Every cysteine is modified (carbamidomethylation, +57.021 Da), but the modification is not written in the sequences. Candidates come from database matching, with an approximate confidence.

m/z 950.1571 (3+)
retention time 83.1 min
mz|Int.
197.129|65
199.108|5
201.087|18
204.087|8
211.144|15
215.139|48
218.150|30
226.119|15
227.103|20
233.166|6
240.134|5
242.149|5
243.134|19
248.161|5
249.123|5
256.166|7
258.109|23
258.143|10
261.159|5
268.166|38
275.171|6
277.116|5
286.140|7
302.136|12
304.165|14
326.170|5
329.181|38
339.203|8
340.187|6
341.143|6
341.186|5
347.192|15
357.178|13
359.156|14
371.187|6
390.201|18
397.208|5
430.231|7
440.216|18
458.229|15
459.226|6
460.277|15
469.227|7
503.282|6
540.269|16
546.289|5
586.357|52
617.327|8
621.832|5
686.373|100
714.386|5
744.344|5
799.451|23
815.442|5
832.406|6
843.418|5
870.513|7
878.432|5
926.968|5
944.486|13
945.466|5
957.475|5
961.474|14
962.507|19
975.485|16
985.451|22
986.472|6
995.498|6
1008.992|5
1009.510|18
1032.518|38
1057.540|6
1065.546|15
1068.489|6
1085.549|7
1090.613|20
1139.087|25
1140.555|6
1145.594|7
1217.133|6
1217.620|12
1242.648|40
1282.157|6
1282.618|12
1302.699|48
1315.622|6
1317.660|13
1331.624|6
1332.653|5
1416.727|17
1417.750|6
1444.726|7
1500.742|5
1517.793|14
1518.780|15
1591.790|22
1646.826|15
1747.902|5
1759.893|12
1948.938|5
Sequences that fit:
* ITAEGVFLEQLETNPDKYLPEIEAK selected as M+1 (prob. 30%)
Fragment ions: {"b2-H2O": 197.129, "internal PE-CO": 199.108, "internal AE": 201.087, "internal LP": 211.144, "b2": 215.139, "y2": 218.150, "internal PE": 227.103, "internal FL-CO": 233.166, "internal QL": 242.149, "internal LE": 243.134, "internal EQ": 258.109, "internal FL": 261.159, "b3-H2O": 268.166, "internal EGV": 286.140, "internal TAE": 302.136, "internal GVF": 304.165, "y3-H2O": 329.181, "internal LPE": 340.187, "y3": 347.192, "internal AEGV": 357.178, "internal TAEG": 359.156, "internal FLE": 390.201, "b4-H2O": 397.208, "y4": 460.277, "internal PEIE": 469.227, "internal PEIEA": 540.269, "internal PDKYL": 617.327, "y6": 686.373, "internal PDKYLP": 714.386, "y7": 799.451, "y16++": 944.486, "y8": 962.507, "y18++": 1065.546, "y9": 1090.613, "y19++": 1139.087, "y21++": 1217.133, "b22-NH3++": 1242.648, "y11": 1302.699, "y12": 1416.727, "y13-NH3": 1500.742, "y13": 1517.793, "y14": 1646.826, "y15": 1759.893}

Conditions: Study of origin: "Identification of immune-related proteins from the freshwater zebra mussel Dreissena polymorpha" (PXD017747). This one is from Dreissena polymorpha. The protease here was trypsin. Instrument for these spectra: Q Exactive HF.